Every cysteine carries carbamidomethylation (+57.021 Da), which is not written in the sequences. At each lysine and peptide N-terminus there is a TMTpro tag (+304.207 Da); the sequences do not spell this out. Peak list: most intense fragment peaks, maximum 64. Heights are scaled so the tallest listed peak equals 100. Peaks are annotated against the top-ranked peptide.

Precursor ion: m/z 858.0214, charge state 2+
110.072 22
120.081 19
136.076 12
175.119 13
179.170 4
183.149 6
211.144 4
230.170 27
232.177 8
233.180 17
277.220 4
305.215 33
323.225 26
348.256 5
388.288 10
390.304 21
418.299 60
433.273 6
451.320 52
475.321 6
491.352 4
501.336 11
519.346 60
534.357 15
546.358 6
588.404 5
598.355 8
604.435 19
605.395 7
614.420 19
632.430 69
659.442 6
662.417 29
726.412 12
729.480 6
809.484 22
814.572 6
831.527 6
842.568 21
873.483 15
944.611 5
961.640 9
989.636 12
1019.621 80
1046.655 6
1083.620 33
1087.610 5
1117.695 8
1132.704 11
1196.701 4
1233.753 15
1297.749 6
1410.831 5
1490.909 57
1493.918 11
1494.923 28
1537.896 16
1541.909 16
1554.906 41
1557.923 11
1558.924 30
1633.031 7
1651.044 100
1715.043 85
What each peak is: y1 +K 451.320, y2 +M[Oxidation] 598.355, y4 +GA 726.412, y5 +F 873.483, y7 +PL 1083.620, y8 +L 1196.701, y9 +T 1297.749, b1 +L 418.299, b2 +T 519.346, b3 +L 632.430, b4 +P 729.480, b5 +L 842.568, b6 +F 989.636, b7 +G 1046.655, b8 +A 1117.695, y2-CH4SO 534.357, y3-CH4SO 605.395, y4-CH4SO 662.417, y5-CH4SO 809.484, y7-CH4SO 1019.621, y8-CH4SO 1132.704, y9-CH4SO 1233.753, b2-H2O 501.336, b3-H2O 614.420, a1 390.304, a2 491.352, a3 604.435, a5 814.572, a6 961.640, parent 1715.043, imm. F 120.081, tag ion 305.215
Top hit: LTLPLFGAM[Oxidation]K
Chance of being right: 0.99
Modified residues: oxidation on M9
Chemical formula: C68[13C]14H137N13[15N]4O19S
Backbone bonds with an ion: 9 of 9
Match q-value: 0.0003
Taxon: Python bivittatus

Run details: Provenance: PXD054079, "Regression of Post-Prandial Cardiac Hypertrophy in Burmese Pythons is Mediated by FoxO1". Species of origin: Python bivittatus. Sample conditions: material: heart ventricle tissue; mixed: pooled feeding timepoints (TMT multiplex). The digest was prepared with trypsin. Mass spectrometer used: Q Exactive HF-X. The peak lists were processed by MaxQuant, which moves fragments of known charge to their 1+ m/z.